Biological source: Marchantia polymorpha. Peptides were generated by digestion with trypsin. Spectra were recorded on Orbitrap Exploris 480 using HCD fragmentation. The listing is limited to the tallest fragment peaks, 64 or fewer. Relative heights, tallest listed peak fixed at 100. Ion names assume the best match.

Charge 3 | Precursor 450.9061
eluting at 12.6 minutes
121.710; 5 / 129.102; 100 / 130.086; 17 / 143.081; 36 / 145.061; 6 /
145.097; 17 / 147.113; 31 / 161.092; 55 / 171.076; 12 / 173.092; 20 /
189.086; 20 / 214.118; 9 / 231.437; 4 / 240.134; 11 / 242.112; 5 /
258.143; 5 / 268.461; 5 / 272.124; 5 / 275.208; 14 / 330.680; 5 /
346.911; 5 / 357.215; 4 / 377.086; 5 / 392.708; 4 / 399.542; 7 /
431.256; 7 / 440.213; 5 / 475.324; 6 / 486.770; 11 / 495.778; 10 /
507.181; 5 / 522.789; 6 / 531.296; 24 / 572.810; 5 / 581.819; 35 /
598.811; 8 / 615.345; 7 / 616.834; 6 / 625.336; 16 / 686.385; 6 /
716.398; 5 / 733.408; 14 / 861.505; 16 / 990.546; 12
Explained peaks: y1 147.113; y2 275.208; y4 475.324; y6 733.408; y7 861.505; y7^2 431.256; y8 990.546; y8^2 495.778; y9^2 531.296; y10^2 581.819; y11^2 625.336; b2 189.086; y1-H2O 129.102; y1-NH3 130.086; y8-H2O^2 486.770; y10-H2O^2 572.810; b2-H2O 171.076; b3-H2O 272.124; a2 161.092; internal TA-CO 145.097; internal TA 173.092; internal EK-H2O 240.134; internal EK 258.143
Ranked matches:
1. TSTAEKEESLKK	0.99
Molecular formula: C56H99N15O23 | Mass error: -5.4 ppm | Backbone bonds with an ion: 9 of 11 | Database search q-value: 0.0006 | Observed mass: 1349.696 Da | Order not fixed by the main ion series: S9-L10